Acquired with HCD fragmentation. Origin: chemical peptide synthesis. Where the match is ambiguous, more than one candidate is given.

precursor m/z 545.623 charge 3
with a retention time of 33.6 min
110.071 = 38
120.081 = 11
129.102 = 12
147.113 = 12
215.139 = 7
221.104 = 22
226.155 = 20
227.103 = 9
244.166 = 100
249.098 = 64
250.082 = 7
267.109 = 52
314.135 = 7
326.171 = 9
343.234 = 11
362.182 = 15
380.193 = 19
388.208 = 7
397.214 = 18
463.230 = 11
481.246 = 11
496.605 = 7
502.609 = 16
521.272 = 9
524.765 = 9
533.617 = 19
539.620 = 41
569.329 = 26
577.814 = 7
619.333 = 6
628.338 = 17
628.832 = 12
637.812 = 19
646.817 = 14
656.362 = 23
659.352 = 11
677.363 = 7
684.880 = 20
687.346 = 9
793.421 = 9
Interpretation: EHLTLTFHSPEVPK (prob. 99%)
Mods: none; Matched intensity: 88%; Cleavages seen: 11 of 13
Fragment assignments:
244.166,y2+
249.098,b2-H2O+
267.109,b2+
539.620,prec-H2O+++
110.071,H immonium
569.329,y5+
656.362,y6+
226.155,y2-H2O+
684.880,y12++
380.193,b3+
637.812,b11-H2O++
397.214,y7++
628.338,y11++
502.609,y13+++
362.182,b3-H2O+
646.817,b11++
129.102,y1-H2O+
147.113,y1+
463.230,b4-H2O+
343.234,y3+
120.081,F immonium
524.765,b9-H2O++
793.421,y7+
326.171,int. PEV
227.103,int. PE
521.272,y9++
687.346,b12-H2O++
314.135,int. SPE
577.814,y10++
677.363,b6-H2O+
388.208,y7-H2O++
215.139,int. LT
619.333,y11-H2O++